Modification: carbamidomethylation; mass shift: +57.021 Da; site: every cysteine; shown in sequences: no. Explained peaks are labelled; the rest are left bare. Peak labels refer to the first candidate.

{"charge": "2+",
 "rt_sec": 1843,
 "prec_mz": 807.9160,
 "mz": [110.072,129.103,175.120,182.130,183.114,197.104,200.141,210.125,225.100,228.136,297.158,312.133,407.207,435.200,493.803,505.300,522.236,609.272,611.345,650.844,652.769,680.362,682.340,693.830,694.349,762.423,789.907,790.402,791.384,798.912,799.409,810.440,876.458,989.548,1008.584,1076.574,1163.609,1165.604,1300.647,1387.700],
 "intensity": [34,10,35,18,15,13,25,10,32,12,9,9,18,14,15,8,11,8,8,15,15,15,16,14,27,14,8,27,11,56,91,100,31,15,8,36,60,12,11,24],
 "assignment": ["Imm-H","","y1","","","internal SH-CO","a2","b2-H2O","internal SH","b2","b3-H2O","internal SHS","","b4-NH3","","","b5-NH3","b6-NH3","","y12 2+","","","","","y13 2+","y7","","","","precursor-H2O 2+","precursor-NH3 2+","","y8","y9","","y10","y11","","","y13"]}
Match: QVSHSSINSQSTAIR
How sure: 0.99
Mods: none
Calculated monoisotopic mass: 1613.8121 Da
Intensity explained: 64%
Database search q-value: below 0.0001
Protein's organism: Candida albicans
Neutral mass: 1613.817 Da
Order not shown by the fragments: Q1-V2, S9-I14

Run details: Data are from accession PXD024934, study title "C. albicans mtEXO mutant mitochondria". The sample derives from Candida albicans. Recorded for this sample: material: isolated mitochondria; extract: FASP trypsin digest. Digestion enzyme: trypsin. For these measurements the instrument was LTQ Orbitrap Elite and fragmentation was done by HCD.